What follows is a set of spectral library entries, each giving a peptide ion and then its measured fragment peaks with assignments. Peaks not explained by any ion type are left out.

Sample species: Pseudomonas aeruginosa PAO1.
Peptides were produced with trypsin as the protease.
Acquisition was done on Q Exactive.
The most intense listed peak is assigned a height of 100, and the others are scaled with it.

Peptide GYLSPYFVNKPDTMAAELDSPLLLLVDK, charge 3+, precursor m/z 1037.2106
• 193.097=73 "a2"
• 201.123=44 "internal LS"
• 211.143=21 "internal PL"
• 221.091=100 "b2"
• 233.128=30 "internal PY-CO"
• 261.123=32 "internal PY"
• 262.140=44 "y2"
• 314.133=9 "internal PDT"
• 324.227=21 "internal PLL"
• 334.175=62 "b3"
• 348.155=8 "internal SPY"
• 361.207=19 "y3"
• 408.190=51 "internal PYF"
• 413.204=10 "internal LDSP"
• 421.206=50 "b4"
• 437.310=21 "internal PLLL"
• 474.292=43 "y4"
• 489.276=8 "internal FVNK"
• 507.259=22 "internal PYFV"
• 550.394=22 "internal PLLLL"
• 587.375=47 "y5"
• 663.315=9 "b6-H2O"
• 700.454=26 "y6"
• 732.850=18 "b13-H2O^2"
• 749.395=18 "internal PYFVNK"
• 910.594=54 "y8"
• 997.624=62 "y9"
• 1112.650=93 "y10"
• 1225.729=48 "y11"
• 1336.689=20 "y24-NH3^2"
• 1425.814=32 "y13"
• 1465.701=17 "b13-NH3"
• 1496.849=16 "y14"
• 1497.849=21 "y14 isotope"
• 1941.022=29 "y18"
P(correct): 0.99

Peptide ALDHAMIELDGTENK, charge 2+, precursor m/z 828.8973
• 157.133=10 "a2"
• 181.109=4 "internal HA-CO"
• 185.127=6 "b2"
• 209.104=16 "internal HA"
• 225.097=25 "internal DH-CO"
• 231.097=5 "internal TE"
• 244.090=4 "internal EN"
• 244.129=22 "y2-NH3"
• 253.092=41 "internal DH"
• 261.155=69 "y2"
• 324.129=28 "internal DHA"
• 372.188=16 "y3-H2O"
• 390.199=9 "y3"
• 409.219=53 "a4"
• 437.213=69 "b4"
• 455.172=7 "internal DHAM"
• 480.256=37 "a5"
• 490.240=9 "b5-H2O"
• 508.250=100 "b5"
• 530.256=9 "y5-H2O"
• 548.266=74 "y5"
• 611.299=9 "a6"
• 639.290=80 "b6"
• 646.267=6 "y6-NH3"
• 663.293=31 "y6"
• 679.316=27 "y12^2"
• 724.380=7 "a7"
• 736.834=9 "y13^2"
• 737.336=15 "y13^2 isotope"
• 752.374=37 "b7"
• 776.378=27 "y7"
• 819.885=16 "prec-H2O^2"
• 820.391=19 "prec-NH3^2"
• 881.416=35 "b8"
• 905.421=40 "y8"
• 994.501=20 "b9"
• 1018.507=43 "y9"
• 1109.529=27 "b10"
• 1149.545=60 "y10"
• 1220.575=65 "y11"
• 1249.590=8 "b12-H2O"
• 1396.637=8 "b13"
P(correct): 0.99